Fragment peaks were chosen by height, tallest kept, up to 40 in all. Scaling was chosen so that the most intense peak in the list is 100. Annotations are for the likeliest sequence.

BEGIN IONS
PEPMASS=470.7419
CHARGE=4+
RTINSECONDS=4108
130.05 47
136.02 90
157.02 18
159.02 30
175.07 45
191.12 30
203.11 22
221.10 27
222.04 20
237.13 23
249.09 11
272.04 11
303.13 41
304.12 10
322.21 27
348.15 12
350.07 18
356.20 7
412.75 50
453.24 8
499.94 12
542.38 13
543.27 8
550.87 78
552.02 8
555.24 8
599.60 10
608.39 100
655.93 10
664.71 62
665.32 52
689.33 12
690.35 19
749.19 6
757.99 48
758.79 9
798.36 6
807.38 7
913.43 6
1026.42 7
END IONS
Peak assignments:
608.39	y10 2+
136.02	Imm-Y
550.87	y9 2+
664.71	y11 2+
665.32	b5
412.75	y7 2+
757.99	y12 2+
175.07	y1
303.13	y3
159.02	Imm-W
203.11	b2
157.02	y1-H2O
348.15	b3-H2O
655.93	y11-H2O 2+
555.24	y5
356.20	y6 2+
807.38	y7-NH3
Best match: TTYWIDYILRHDGAR (prob. 0.99)
Elemental formula: C86H126N24O24
Monoisotopic mass: 1878.9377 Da
Precursor error: +0.4 ppm
Matched intensity: 66%
Bonds covered: 10 of 14
Protein: 2-hydroxyacylsphingosine 1-beta-galactosyltransferase (Ugt8, Q64676)
Location: 444-458
Stretches of unproven order: Y7-I8, H11-D12, G13-A14

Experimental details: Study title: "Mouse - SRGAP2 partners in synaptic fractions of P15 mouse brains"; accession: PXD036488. The sample was obtained from Mus musculus. Synaptic membranes were prepared by subcellular fractionation and solubilised in CHAPS, then co-immunoprecipitated with antibody cross-linked to protein G magnetic beads. Proteins were digested on the beads with trypsin/LysC and desalted on C18 StageTips. LC-MS/MS was run on an Orbitrap Fusion. The sample: strain: Swiss; material: brain synaptic membrane fraction; time: postnatal day 15; extract: co-immunoprecipitation, on-bead tryptic digest. The digest was prepared with trypsin. Fragmentation by HCD; spectra measured on Orbitrap Fusion. Expect fragment mass errors of up to 0.5 m/z.